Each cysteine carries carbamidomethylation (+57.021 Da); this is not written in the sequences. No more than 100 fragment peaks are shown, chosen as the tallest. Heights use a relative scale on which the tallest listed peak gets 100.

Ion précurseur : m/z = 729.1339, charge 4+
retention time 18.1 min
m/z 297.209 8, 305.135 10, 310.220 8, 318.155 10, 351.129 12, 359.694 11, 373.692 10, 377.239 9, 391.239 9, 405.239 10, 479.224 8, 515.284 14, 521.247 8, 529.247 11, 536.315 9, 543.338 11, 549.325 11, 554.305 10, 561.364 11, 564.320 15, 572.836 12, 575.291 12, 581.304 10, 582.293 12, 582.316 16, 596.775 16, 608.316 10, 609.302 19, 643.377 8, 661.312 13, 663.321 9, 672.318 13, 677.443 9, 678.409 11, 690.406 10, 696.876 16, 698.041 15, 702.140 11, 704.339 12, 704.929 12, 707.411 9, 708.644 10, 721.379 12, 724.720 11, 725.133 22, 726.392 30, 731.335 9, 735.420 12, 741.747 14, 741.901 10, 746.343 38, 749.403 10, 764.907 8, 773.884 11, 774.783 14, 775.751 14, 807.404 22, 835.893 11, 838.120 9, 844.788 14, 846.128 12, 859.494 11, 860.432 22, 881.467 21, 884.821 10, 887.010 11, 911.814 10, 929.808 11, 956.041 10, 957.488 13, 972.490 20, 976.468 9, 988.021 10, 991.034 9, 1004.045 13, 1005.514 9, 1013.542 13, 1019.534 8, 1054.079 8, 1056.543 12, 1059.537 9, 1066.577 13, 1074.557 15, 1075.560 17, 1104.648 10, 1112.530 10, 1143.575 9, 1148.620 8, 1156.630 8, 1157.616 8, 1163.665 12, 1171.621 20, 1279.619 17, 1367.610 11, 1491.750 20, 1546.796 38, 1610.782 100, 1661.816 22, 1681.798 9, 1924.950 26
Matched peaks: {"373.692": "b7-H2O 2+", "391.239": "y3", "554.305": "y4", "575.291": "y15 3+", "608.316": "y16 3+", "609.302": "b6-H2O", "643.377": "b12-H2O 2+", "663.321": "y11-H2O 2+", "672.318": "y11 2+", "726.392": "y6", "860.432": "b8-NH3", "972.490": "y8", "1059.537": "y9", "1066.577": "y19-H2O 2+", "1074.557": "b10-NH3", "1075.560": "y19 2+", "1171.621": "b22-H2O 2+", "1279.619": "y11-CH4SO", "1546.796": "y14-CH4SO", "1610.782": "y14"}
Leading candidate: QANAEIHLLTVLPGIHM[Oxidation]SM[Oxidation]VATYFPK
Match probability: 0.90
Chemical formula: C132H209N33O37S2; Calculated mass: 2912.4929 Da; Precursor error: +4.7 ppm; Explained intensity: 29%; Bond coverage: 10 of 25; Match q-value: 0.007; Residues whose order the peaks leave open: Q1-H7, L8-T10, P13-I15, H16-M17, M19-V20, A21-T22, F24-K26

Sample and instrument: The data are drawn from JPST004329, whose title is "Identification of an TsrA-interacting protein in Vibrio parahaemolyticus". Sample details: organism: Vibrio parahaemolyticus; strain: RIMD2210633. The digesting enzyme was trypsin.